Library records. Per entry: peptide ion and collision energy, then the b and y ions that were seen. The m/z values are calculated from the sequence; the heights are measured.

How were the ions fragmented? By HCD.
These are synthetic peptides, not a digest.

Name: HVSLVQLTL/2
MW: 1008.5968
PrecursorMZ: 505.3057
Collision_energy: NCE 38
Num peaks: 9
132.102 410 y1
233.150 460 y2
237.135 679 b2
268.663 70 b5++
324.167 220 b3
437.251 729 b4
536.319 999 b5
664.378 639 b6
777.462 60 b7

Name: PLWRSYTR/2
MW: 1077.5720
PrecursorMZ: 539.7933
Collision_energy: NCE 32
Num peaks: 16
175.119 999 y1
211.144 424 b2
276.167 91 y2
341.685 71 y5++
397.223 50 b3
434.725 262 y6++
439.230 71 y3
452.737 61 b7++
491.267 161 y7++
526.262 404 y4
553.325 111 b4
640.357 71 b5
682.363 40 y5
803.420 81 b6
868.442 61 y6
904.468 535 b7

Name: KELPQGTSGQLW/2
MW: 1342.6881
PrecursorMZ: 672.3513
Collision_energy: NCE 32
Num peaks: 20
205.097 809 y1
258.145 60 b2
318.181 450 y2
371.229 549 b3
377.708 20 b7++
449.735 20 b9++
468.282 10 b4
513.764 100 b10++
570.306 80 b11++
590.293 20 y5
596.340 170 b5
653.362 70 b6
748.362 30 y7
754.409 170 b7
841.441 100 b8
898.463 130 b9
973.474 280 y9
1026.521 999 b10
1086.558 20 y10
1139.605 519 b11

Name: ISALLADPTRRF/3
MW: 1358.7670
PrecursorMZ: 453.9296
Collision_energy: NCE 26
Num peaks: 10
201.123 80 b2
272.160 30 b3
338.698 220 y5++
385.245 20 b4
431.730 50 y7++
488.272 160 y8++
544.814 160 y9++
580.333 589 y10++
623.849 999 y11++
676.389 30 y5

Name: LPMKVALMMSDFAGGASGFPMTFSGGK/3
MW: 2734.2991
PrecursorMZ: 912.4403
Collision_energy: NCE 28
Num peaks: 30
147.113 50 y1
204.134 10 y2
211.144 70 b2
261.156 60 y3
348.188 180 y4
412.702 130 y8++
470.280 60 b4
495.256 120 y5
569.348 60 b5
596.304 150 y6
609.308 240 b11++
640.385 140 b6
746.872 30 b14++
753.469 100 b7
775.382 40 b15++
810.901 40 b16++
824.397 999 y8
884.510 150 b8
971.466 190 y9
1015.550 90 b9
1028.487 390 y10
1102.582 70 b10
1115.519 450 y11
1186.556 120 y12
1217.609 160 b11
1243.578 140 y13
1300.599 350 y14
1364.677 50 b12
1371.636 120 y15
1435.715 60 b13

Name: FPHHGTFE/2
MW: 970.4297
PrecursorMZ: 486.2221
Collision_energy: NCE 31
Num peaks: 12
148.060 999 y1
245.128 250 b2
288.638 90 b5++
295.129 719 y2
339.161 370 b6++
382.187 230 b3
412.688 639 y7++
519.246 130 b4
590.257 390 y5
677.315 579 b6
727.316 300 y6
824.369 480 y7

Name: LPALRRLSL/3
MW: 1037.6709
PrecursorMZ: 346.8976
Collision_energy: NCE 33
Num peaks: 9
132.102 40 y1
219.134 40 y2
322.714 20 y5++
354.237 20 b6++
379.256 40 y6++
414.774 320 y7++
454.295 40 b8++
463.301 999 y8++
488.319 40 y4

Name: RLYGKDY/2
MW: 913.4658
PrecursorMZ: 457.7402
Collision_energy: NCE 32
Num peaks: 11
182.081 579 y1
270.192 90 b2
297.108 310 y2
309.690 40 b5++
367.203 999 b6++
425.203 30 y3
433.256 210 b3
482.225 40 y4
490.277 599 b4
618.372 769 b5
733.399 420 b6